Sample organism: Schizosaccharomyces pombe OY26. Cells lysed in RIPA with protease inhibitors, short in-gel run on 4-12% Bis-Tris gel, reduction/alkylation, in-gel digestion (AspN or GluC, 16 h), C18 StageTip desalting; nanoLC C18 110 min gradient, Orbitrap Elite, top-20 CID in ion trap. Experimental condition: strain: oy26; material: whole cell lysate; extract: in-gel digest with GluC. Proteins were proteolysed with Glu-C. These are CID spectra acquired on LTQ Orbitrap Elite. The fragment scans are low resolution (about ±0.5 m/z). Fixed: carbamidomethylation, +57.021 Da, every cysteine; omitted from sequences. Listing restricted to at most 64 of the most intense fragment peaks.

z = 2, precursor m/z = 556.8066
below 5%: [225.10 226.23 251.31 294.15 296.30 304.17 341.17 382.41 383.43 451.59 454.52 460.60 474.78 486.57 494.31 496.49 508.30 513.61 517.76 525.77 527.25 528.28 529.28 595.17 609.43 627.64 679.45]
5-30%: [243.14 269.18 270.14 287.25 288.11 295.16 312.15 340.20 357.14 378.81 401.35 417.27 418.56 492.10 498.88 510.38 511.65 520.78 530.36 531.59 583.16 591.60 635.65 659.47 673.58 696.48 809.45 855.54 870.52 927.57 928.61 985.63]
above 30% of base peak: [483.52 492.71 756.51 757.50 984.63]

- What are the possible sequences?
    KGGNPEIIRE - 99%

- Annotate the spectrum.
  - 243.14: b3
- 287.25: y2-NH3
- 304.17: y2
- 340.20: b4-NH3
- 378.81: y6++
- 417.27: y3
- 483.52: b9++
- 492.71: y9++
- 530.36: y4
- 659.47: y5
- 679.45: b7-NH3
- 696.48: b7
- 756.51: y6
- 757.50: y6 isotope
- 809.45: b8
- 870.52: y7
- 927.57: y8
- 928.61: y8 isotope
- 984.63: y9
- 985.63: y9 isotope

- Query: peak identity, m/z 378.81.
  m/z 378.81 is identified as y6++, representing the last 6 residues (PEIIRE), charge 2+.